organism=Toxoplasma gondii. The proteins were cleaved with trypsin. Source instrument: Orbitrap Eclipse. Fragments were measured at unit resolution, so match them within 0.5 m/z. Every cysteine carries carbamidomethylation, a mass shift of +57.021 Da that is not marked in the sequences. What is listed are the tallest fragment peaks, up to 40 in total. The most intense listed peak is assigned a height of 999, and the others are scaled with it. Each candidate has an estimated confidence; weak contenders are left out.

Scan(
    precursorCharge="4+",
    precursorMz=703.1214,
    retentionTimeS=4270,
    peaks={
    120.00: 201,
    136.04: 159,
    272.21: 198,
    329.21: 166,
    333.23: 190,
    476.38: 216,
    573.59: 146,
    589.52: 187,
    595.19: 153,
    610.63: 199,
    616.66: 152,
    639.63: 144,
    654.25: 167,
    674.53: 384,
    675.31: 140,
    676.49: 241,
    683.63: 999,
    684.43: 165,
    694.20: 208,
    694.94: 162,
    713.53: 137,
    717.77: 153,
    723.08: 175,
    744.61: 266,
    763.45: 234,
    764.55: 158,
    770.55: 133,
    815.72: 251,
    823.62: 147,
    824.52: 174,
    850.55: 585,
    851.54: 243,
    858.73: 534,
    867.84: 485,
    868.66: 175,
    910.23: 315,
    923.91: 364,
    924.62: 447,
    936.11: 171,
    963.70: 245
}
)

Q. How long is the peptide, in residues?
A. Peptide length = 28 residues.

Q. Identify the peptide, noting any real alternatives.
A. DRPPTSRPGAAATSPPSSLLSSSLFGPR
Certainty: confident, 99%

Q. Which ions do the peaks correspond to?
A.
329.21 → y3
476.38 → y4
676.49 → y6
763.45 → y7
850.55 → y8
963.70 → y9
683.63 → b14^2+
867.84 → b18^2+
616.66 → b19^3+
858.73 → b18-H2O^2+
272.21 → b2 or y2
589.52 → y5 or b12^2+
674.53 → y13^2+ or b14-H2O^2+
723.08 → y14^2+ or b15-H2O^2+
923.91 → y19^2+ or b19^2+
851.54 → y8 isotope

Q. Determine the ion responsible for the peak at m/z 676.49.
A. m/z: 676.49 | Ion: y6 | Description: the last 6 residues (SLFGPR), charge 1+